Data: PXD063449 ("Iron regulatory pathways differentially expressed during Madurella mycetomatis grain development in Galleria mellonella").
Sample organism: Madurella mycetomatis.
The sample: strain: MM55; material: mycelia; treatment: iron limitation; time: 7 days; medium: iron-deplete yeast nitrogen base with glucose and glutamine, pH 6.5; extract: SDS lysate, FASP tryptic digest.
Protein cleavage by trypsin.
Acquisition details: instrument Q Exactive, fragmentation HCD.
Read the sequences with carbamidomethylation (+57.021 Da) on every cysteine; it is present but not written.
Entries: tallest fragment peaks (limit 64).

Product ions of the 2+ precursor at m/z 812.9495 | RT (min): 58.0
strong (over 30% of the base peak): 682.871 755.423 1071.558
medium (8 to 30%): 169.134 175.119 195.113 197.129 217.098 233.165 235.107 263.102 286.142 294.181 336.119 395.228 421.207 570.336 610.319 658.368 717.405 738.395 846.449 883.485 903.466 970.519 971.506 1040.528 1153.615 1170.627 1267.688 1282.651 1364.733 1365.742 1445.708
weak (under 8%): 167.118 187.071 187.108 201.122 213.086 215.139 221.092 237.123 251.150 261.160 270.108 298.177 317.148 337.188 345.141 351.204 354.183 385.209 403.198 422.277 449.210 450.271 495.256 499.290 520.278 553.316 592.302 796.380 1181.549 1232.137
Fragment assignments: {"y1": 175.119, "y6": 658.368, "y7": 755.423, "y8": 883.485, "y9": 970.519, "y10": 1071.558, "y11": 1170.627, "y12": 1267.688, "y13": 1364.733, "y13(2+)": 682.871, "b2": 261.160, "y7-17": 738.395, "y11-17": 1153.615, "a2": 233.165, "internal-PP-28": 167.118, "internal-PV-28": 169.134, "internal-PP": 195.113, "internal-PV": 197.129, "internal-VT": 201.122, "internal-PPV": 294.181, "internal-PVT": 298.177, "internal-TSQ": 317.148, "internal-PPAA": 337.188, "internal-PVTS": 385.209, "internal-PPVT": 395.228, "internal-PPAAL": 450.271, "internal-PPVTSQ": 610.319, "y13 isotope": 1365.742}
Best match: FLPPVTSQPPAALMR [99%]
Molecular formula: C75H121N19O19S
Monoisotopic mass: 1623.8807 Da
Mass error: +2.3 ppm
Matched intensity: 59%
Organism: Madurella mycetomatis
Likely interfering peptide: FDVGETENTYELHGEFPGLQR [z=3] - b2 263.102, y5 570.336, y6 717.405, y7 846.449, y8 903.466, y9 1040.528, y11 1282.651, y12 1445.708